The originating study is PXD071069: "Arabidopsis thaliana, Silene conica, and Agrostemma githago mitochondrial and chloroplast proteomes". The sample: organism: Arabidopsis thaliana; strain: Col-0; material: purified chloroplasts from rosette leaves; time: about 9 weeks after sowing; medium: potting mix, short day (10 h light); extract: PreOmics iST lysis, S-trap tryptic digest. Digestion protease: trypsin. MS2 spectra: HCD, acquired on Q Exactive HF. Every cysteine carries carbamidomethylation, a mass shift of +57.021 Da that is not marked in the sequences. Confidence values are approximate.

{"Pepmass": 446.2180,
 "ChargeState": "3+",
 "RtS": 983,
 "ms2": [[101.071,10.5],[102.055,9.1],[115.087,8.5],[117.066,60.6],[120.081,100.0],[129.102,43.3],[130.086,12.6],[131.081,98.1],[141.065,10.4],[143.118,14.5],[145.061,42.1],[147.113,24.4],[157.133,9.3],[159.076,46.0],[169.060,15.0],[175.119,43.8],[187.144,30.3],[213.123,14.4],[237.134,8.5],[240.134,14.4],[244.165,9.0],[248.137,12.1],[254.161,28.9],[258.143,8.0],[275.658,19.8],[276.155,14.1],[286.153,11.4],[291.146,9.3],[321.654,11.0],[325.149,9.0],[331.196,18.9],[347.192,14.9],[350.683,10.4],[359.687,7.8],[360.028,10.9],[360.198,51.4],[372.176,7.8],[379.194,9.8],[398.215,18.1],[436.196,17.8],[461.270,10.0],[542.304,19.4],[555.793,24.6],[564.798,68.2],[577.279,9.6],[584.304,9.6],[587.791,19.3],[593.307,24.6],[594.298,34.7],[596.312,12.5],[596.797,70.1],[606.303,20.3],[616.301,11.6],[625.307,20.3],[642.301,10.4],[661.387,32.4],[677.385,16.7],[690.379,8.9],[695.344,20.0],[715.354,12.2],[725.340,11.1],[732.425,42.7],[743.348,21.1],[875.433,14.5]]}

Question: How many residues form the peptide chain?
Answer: A total of 12 residues.

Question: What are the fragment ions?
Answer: {"imm(F)": 120.08, "y10++": 596.80, "y10-CH4SO++": 564.80, "a2": 117.07, "y3": 360.20, "y1": 175.12, "b2": 145.06, "y5": 594.30, "int PR": 254.16, "y11-CH4SO++": 593.31, "b7": 743.35, "y11++": 625.31, "y6": 695.34, "y10-H2O++": 587.79, "b4": 398.22, "y8-CH4SO": 875.43, "a7": 715.35, "b5++": 248.14, "y11-H2O++": 616.30, "y2-NH3": 286.15, "b7-H2O": 725.34, "b6++": 321.65, "imm(Q)": 101.07, "b6": 642.30, "b7++": 372.18}

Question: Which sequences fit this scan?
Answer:
1) SGPRPM(ox)TFSGQR (prob. 99%)